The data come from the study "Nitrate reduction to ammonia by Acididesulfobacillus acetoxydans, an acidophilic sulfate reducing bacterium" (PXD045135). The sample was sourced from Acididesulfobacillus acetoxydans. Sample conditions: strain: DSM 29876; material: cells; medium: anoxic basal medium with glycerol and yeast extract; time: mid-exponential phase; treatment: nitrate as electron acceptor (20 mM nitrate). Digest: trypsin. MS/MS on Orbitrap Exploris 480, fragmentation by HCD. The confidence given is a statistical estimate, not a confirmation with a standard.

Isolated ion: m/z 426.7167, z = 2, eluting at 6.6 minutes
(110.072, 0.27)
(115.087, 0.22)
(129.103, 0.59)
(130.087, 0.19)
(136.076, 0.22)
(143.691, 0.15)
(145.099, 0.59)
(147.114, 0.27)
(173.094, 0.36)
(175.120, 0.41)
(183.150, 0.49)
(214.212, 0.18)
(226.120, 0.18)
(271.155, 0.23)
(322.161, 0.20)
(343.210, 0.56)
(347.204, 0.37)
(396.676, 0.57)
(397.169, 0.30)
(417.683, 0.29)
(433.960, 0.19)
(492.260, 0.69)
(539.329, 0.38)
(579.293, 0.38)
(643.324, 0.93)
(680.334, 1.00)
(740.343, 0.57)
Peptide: TATSPYGR - almost certain, 98%
Mods: none | Monoisotopic mass: 851.4137 Da | Precursor mass error: +6.0 ppm | Share of listed intensity explained: 34% | Cleavages seen: 4 of 7 | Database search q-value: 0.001 | Source protein: Ketoisovalerate oxidoreductase subunit VorA (DEACI_0622, A0A8S0XAK0) | Protein positions: 142-149 | Taxon: Acididesulfobacillus acetoxydans | Precursor neutral mass: 851.419 Da
Fragment ions:
y6 680.33
y4 492.26
a2 145.10
y1 175.12
y5 579.29
b2 173.09
imm. Y 136.08